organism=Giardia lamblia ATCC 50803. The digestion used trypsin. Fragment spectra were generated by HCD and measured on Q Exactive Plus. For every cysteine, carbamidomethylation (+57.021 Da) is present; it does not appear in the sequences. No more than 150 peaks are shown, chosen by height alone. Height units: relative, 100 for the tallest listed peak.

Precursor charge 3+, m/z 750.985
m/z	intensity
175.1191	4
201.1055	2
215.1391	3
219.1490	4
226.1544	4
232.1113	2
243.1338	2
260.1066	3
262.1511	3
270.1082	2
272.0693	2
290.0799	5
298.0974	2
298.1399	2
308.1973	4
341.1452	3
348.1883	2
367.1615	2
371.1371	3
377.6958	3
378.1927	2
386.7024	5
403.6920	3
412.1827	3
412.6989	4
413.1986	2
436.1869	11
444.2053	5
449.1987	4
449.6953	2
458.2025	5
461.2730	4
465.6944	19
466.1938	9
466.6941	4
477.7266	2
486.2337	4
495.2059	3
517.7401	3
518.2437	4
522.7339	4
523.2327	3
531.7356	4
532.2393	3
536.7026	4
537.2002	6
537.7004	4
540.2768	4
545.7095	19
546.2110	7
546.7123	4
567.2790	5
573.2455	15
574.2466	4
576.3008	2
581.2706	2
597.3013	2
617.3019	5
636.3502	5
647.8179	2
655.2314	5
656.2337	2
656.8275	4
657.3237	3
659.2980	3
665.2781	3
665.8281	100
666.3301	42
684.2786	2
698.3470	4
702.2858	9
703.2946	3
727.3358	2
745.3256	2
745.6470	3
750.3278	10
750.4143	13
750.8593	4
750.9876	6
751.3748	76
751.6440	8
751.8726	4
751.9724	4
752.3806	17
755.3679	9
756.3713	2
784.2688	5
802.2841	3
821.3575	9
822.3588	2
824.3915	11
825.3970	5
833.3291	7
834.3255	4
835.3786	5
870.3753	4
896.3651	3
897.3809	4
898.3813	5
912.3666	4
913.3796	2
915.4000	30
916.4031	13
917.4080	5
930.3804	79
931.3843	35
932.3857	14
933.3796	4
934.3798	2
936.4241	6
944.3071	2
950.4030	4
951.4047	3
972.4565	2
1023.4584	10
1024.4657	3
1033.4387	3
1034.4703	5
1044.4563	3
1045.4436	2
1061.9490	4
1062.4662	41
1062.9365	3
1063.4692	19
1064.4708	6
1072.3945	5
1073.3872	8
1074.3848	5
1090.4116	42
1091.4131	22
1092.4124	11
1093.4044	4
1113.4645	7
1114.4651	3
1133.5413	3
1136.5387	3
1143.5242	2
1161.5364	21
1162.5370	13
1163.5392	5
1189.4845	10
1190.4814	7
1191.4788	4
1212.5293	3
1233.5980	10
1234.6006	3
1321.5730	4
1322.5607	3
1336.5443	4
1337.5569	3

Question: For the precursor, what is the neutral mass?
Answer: From (m/z − 1.00728) × 3 we get 2249.933 Da.

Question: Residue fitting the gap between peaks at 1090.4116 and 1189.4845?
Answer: The separation is 99.0729, consistent with valine (V) at residue mass 99.0684.

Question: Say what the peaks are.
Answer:
436.1869  y3 +CEK
573.2455  y4 +H
702.2858  y5 +E
833.3291  y6 +M
930.3804  y7 +P
465.6944  y7^2
1090.4116  y8 +C
545.7095  y8^2
1189.4845  y9 +V
1336.5443  y10 +F
226.1544  b2 +KP
540.2768  b5 +NEA
597.3013  b6 +G
698.3470  b7 +T
755.3679  b8 +G
378.1927  b8^2
915.4000  b9 +C
458.2025  b9^2
1062.4662  b10 +F
531.7356  b10^2
1161.5364  b11 +V
581.2706  b11^2
1321.5730  b12 +C
684.2786  y5-H2O
912.3666  y7-H2O
1072.3945  y8-H2O
1073.3872  y8-NH3
536.7026  y8-H2O^2
537.2002  y8-NH3^2
897.3809  b9-H2O
898.3813  b9-NH3
449.1987  b9-H2O^2
1044.4563  b10-H2O
1045.4436  b10-NH3
522.7339  b10-H2O^2
1143.5242  b11-H2O
1034.4703  a10
1133.5413  a11
750.9876  prec^3
232.1113  internal-VC-CO
260.1066  internal-VC
272.0693  internal-CE-H2O
290.0799  internal-CE
298.0974  internal-HC
341.1452  internal-PNE
412.1827  internal-PNEA
495.2059  internal-PMEH
655.2314  internal-PMEHC
466.1938  y7^2+i
466.6941  y7^2+2i
523.2327  b10-H2O^2+i
532.2393  b10^2+i
537.7004  y8-NH3^2+i
546.2110  y8^2+i
546.7123  y8^2+2i
574.2466  y4+i
656.2337  internal-PMEHC+i
703.2946  y5+i
756.3713  b8+i
834.3255  y6+i
916.4031  b9+i
917.4080  b9+2i
931.3843  y7+i
932.3857  y7+2i
1063.4692  b10+i
1064.4708  b10+2i
1074.3848  y8-NH3+i
1091.4131  y8+i
1092.4124  y8+2i
1162.5370  b11+i
1163.5392  b11+2i
1190.4814  y9+i
1191.4788  y9+2i
1337.5569  y10+i

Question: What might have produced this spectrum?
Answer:
* KPNEAGTGCFVCPMEHCEK (prob. 99%)
Probable second peptide in the scan: GDPPLSTGSDDINSK (2+), giving b3 270.1082, y3 348.1883, b4 367.1615, y4 461.2730, b6 567.2790, y5 576.3008, y8 835.3786, y9 936.4241, y10 1023.4584, y11 1136.5387, y12 1233.5980